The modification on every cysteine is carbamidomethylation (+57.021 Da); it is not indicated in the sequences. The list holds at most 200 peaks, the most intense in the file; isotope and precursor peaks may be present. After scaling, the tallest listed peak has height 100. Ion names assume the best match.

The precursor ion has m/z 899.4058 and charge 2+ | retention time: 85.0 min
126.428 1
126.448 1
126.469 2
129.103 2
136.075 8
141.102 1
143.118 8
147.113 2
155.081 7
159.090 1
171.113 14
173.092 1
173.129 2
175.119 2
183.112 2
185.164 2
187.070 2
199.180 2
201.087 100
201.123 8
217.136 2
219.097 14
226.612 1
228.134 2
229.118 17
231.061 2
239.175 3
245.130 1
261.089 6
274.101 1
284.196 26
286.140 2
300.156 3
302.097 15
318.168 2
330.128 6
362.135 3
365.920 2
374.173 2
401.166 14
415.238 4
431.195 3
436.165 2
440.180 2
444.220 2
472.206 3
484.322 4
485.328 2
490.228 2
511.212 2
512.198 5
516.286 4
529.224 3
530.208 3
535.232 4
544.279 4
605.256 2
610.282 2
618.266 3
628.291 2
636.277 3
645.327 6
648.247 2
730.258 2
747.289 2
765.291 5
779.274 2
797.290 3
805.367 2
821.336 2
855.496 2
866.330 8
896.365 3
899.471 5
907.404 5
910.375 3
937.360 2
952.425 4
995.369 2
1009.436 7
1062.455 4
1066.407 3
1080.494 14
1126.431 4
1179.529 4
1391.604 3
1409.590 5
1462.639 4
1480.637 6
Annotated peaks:
- 219.097: y2+ +EA
- 318.168: y3+ +V
- 171.113: b2+ +GI
- 284.196: b3+ +I
- 415.238: b4+ +M
- 544.279: b5+ +E
- 645.327: b6+ +T
- 805.367: b7+ +C
- 952.425: b8+ +F
- 1009.436: b9+ +G
- 1080.494: b10+ +A
- 1179.529: b11+ +V
- 1409.590: b13+ +DD
- 1480.637: b14+ +A
- 201.087: y2-H2O+
- 300.156: y3-H2O+
- 1062.455: b10-H2O+
- 1391.604: b13-H2O+
- 1462.639: b14-H2O+
- 143.118: a2+
- 516.286: a5+
- 187.070: DA internal
- 201.123: VE-CO internal
- 217.136: IM-CO internal
- 228.134: GAV internal
- 229.118: VE internal
- 231.061: DD internal
- 245.130: IM internal
- 261.089: ME internal
- 286.140: AVD internal
- 302.097: DDA internal
- 330.128: VDD internal
- 362.135: MET internal
- 374.173: IME internal
- 401.166: AVDD internal
- 436.165: CFGA internal
Top candidate: GIIMETCFGAVDDAVEA 0.99
Modified residues: only the fixed ones | Calculated monoisotopic mass: 1796.7961 Da | Error: +0.5 ppm | Intensity explained: 69% | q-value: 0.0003 | Organism: Sordaria macrospora | Neutral mass: 1796.797 Da | Residues the ladder does not order: G1-I2, E16-A17

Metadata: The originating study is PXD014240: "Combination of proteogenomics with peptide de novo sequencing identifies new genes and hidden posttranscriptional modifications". Origin (species): Sordaria macrospora. Recorded for this sample: strain: R19027 (wild type); genotype: wild type; genome: PRJNA391581; material: mycelium; time: 7 days; medium: BMM liquid medium; method: trypsin digestion, pH 8. The protease used was trypsin.